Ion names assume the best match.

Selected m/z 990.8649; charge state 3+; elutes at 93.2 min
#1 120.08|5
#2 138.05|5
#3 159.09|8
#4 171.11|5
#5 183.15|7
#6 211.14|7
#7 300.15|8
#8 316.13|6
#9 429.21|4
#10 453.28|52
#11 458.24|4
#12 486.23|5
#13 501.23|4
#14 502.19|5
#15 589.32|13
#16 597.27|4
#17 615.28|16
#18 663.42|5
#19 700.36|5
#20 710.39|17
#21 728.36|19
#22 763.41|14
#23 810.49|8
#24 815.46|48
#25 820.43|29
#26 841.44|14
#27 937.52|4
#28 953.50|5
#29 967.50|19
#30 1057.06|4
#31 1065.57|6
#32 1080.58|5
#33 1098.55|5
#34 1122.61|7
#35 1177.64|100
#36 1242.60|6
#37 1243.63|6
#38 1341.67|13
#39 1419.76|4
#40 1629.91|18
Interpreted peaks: {"y13": 1419.76, "y13^2": 710.39, "y15 +PL": 1629.91, "y15^2": 815.46, "y20^2": 1065.57, "b2 +IG": 171.11, "b3 +E": 300.15, "b4 +W": 486.23, "b5 +E": 615.28, "b6 +L": 728.36, "b7 +I": 841.44, "b9 +QE": 1098.55, "b11 +SG": 1242.60, "b12 +V": 1341.67, "y20-17^2": 1057.06, "b5-18": 597.27, "a4": 458.24, "a6": 700.36, "internal-WEL": 429.21, "imm F": 120.08, "imm W": 159.09}
Matches:
1. IGEWELIQESGVPLKPLFGPGYTGIRN (90%)
Modifications: none
Elemental formula: C138H212N34O39
Calculated monoisotopic mass: 2969.5651 Da
Error: +2.6 ppm
Source protein: Ubiquitin carboxyl-terminal hydrolase 5 (USP5, P45974)
Protein positions: 304-330
Organism: Homo sapiens
Precursor neutral mass: 2969.573 Da

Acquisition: The material is from Homo sapiens. MS2 fragmentation method: HCD.